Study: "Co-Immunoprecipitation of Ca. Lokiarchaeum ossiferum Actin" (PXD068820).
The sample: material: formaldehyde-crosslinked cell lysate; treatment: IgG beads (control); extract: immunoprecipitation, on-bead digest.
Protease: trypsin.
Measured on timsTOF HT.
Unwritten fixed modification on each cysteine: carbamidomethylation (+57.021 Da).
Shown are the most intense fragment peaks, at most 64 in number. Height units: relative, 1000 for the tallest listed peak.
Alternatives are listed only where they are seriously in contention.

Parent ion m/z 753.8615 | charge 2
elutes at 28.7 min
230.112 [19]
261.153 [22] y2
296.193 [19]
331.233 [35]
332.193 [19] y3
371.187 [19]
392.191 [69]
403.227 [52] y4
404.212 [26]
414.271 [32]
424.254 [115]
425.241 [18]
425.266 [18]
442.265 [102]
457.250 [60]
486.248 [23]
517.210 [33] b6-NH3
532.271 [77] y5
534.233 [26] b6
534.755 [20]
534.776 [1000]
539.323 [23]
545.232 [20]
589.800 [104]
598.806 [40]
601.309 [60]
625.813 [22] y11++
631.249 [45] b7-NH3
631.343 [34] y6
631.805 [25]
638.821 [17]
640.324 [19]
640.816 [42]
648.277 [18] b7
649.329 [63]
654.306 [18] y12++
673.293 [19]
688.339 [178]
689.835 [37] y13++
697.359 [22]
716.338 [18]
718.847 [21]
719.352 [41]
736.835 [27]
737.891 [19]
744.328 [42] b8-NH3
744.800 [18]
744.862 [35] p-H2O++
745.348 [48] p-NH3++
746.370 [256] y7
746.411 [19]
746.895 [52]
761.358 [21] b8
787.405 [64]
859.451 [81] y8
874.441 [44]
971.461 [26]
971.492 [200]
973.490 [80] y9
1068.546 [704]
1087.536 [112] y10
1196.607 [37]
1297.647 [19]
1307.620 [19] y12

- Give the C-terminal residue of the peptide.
  K (lysine).

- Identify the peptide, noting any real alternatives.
  AGAGYNNIDVEAANK
Certainty: almost certain, 99%

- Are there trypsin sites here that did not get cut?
  None present.

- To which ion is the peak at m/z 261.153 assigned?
  For m/z 261.153, the assignment is y2: the last 2 residues (NK), charge 1+.

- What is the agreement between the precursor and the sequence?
  With a calculated m/z of 753.8628, the error comes to -1.7 ppm.